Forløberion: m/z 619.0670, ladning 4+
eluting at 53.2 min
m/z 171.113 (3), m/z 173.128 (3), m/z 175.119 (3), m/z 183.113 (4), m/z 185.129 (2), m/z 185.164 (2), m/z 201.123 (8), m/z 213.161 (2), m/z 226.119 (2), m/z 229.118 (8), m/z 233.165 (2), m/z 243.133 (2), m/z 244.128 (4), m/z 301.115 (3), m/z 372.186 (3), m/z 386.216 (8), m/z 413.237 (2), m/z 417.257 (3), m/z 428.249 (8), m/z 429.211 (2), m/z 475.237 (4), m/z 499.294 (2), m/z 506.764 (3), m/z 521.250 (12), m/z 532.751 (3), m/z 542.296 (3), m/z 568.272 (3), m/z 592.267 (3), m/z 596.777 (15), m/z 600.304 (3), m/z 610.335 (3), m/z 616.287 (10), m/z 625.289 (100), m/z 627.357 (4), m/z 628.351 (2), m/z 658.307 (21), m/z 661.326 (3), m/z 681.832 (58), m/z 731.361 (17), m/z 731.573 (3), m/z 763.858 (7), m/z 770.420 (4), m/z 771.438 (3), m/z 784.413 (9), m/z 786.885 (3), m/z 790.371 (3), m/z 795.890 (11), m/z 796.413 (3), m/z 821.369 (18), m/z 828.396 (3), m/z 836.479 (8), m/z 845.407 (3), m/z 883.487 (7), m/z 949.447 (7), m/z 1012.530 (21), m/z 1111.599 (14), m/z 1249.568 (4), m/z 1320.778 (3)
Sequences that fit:
- LGLEK[GG]EVEVIGGADKYHSVC[Carbamidomethyl]R [0.99]
Modified residues: a diglycine remnant of ubiquitin on K5 and carbamidomethylation on C20
Elemental formula: C106H173N31O35S
Mass error: -1.7 ppm
Explained intensity: 79%
Observed mass: 2472.239 Da
Order taken from the database: L1-G2, L3-E4, K5-E6, S18-C20
Ions assigned:
171.11: b2
175.12: y1
185.16: VI-CO internal
201.12: EV-CO internal
213.16: VI internal
229.12: EV internal
243.13: LE internal
244.13: DK internal
301.12: GGAD internal
372.19: EK[GG] internal
413.24: b4
475.24: y7^2
506.76: b8^2
521.25: y4
532.75: y8^2
542.30: GLEK[GG] internal
568.27: y9^2
596.78: y10^2
616.29: y11-H2O^2
625.29: y11^2
658.31: y5
681.83: y12^2
731.36: y13^2
784.41: b6
786.89: y14-H2O^2
795.89: y14^2
821.37: y6
883.49: b7
1012.53: b8
1111.60: b9
1249.57: y11

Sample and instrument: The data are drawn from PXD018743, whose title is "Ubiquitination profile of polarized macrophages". The sample was obtained from Mus musculus. The sample: material: macrophages; treatment: interleukin-4; extract: K-ε-GG ubiquitin remnant peptide enrichment. Protease: trypsin. The mass spectrometer used was Q Exactive, with HCD as the fragmentation method.